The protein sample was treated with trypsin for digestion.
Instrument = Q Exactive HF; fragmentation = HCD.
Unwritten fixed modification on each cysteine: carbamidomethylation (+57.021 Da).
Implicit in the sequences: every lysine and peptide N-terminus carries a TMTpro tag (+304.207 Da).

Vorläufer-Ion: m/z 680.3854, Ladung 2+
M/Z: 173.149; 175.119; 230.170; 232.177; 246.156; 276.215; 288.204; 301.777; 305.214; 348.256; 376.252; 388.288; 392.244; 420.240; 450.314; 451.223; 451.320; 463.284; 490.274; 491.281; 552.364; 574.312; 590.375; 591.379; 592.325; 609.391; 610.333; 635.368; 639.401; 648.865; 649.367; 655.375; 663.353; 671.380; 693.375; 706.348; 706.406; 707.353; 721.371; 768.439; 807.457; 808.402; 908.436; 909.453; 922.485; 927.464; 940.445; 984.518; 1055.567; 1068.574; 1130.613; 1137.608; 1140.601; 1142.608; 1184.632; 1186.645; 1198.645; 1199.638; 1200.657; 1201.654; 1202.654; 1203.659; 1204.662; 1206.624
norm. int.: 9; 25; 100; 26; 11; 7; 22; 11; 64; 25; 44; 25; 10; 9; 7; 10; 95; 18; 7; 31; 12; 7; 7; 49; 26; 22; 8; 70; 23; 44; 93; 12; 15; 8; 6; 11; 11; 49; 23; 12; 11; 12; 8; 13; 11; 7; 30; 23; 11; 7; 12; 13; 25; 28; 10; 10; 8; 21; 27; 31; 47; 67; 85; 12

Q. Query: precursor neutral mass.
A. Multiplying (m/z − 1.00728) by 2 gives a neutral mass of 1358.756 Da.

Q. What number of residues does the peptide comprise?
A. Residues: 7.

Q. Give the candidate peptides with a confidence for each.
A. ASEESTK (prob. 99%)

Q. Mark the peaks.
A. y_1 (451.320) | y_2 (552.364) | y_3 (639.401) | y_4 (768.439) | y_6 (984.518) | b_1 (376.252) | b_2 (463.284) | b_3 (592.325) | b_4 (721.371) | b_5 (808.402) | b_6 (909.453) | b_3-H2O (574.312) | a_1 (348.256) | a_4 (693.375) | p-H2O++ (671.380) | cleaved tag (305.214)

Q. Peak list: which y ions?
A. y1, y2, y3, y4 and y6.

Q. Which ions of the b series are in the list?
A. b1, b2, b3, b4, b5 and b6.

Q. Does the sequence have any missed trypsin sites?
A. Missed cleavages: none.

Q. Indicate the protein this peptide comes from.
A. Structural maintenance of chromosomes protein 3 (SMC3, Q56YN8), residues 249 to 255 (shared; other genes: 4).